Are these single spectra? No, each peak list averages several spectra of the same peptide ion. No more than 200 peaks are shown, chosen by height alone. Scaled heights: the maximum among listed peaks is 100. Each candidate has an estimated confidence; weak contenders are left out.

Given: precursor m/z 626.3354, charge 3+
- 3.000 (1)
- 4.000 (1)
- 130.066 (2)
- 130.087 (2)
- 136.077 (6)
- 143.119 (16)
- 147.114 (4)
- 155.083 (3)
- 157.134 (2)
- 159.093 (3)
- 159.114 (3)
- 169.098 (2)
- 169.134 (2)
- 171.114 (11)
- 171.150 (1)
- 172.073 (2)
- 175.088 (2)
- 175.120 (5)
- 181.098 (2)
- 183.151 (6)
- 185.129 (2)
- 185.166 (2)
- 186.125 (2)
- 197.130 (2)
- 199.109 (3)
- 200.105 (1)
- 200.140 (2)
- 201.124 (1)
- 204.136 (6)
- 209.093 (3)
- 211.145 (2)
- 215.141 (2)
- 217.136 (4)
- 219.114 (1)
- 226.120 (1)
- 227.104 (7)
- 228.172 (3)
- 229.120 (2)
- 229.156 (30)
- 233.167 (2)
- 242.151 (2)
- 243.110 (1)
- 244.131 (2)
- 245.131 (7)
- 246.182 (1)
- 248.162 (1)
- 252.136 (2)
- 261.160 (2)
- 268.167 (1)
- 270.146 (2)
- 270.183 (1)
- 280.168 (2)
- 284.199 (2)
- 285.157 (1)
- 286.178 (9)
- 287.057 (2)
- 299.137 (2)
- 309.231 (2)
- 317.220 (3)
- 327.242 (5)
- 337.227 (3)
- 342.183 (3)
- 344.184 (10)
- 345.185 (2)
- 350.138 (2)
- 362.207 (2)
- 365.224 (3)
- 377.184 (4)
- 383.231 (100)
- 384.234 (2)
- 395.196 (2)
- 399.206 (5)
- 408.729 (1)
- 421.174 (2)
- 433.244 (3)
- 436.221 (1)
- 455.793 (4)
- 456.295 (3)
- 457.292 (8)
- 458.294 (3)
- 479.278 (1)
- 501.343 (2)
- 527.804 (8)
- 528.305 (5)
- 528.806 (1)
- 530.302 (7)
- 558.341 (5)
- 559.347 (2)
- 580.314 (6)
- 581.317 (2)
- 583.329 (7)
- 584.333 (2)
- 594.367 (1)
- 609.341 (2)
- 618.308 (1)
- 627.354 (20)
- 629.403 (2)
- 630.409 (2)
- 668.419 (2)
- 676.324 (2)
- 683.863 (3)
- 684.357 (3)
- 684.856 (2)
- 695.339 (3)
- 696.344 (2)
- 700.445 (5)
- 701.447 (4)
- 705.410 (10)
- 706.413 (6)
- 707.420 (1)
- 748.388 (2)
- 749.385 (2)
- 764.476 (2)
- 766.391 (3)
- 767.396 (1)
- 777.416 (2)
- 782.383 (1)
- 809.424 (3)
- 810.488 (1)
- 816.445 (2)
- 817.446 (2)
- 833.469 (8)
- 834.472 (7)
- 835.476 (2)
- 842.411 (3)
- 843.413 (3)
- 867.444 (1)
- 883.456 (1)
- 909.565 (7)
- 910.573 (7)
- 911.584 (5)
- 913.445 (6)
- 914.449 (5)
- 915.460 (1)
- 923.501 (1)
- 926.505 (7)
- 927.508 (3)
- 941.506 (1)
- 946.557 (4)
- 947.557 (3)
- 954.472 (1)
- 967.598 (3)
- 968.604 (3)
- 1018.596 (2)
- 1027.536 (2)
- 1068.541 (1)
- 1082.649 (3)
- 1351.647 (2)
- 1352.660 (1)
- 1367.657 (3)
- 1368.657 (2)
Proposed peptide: QPVSVSDFALQFTPGKR
Probability: 90%
Calculated monoisotopic mass: 1875.9843 Da
Backbone bonds with an ion: 8 of 16
Explained peaks:
175.120,y(1)
209.093,b(2)-NH3
226.120,b(2)
268.167,internal-VSV-H2O
286.178,internal-VSV
350.138,internal-SDF
377.184,internal-QFT
383.231,internal-PVSV
384.234,internal-PVSV+i
395.196,b(4)-NH3
408.729,y(7)-NH3^2
421.174,internal-SDFA
457.292,y(4)
458.294,y(4)+i
558.341,y(5)
559.347,y(5)+i
580.314,b(6)-H2O
581.317,b(6)-H2O+i
683.863,y(12)^2
684.357,y(12)^2+i
684.856,y(12)^2+2i
695.339,b(7)-H2O
696.344,b(7)-H2O+i
705.410,y(6)
706.413,y(6)+i
707.420,y(6)+2i
816.445,y(7)-NH3
817.446,y(7)-NH3+i
833.469,y(7)
834.472,y(7)+i
835.476,y(7)+2i
842.411,b(8)-H2O
843.413,b(8)-H2O+i
913.445,b(9)-H2O
914.449,b(9)-H2O+i
915.460,b(9)-H2O+2i
946.557,y(8)
947.557,y(8)+i

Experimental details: The sample under study is from Escherichia coli. Fragment ions were generated by HCD.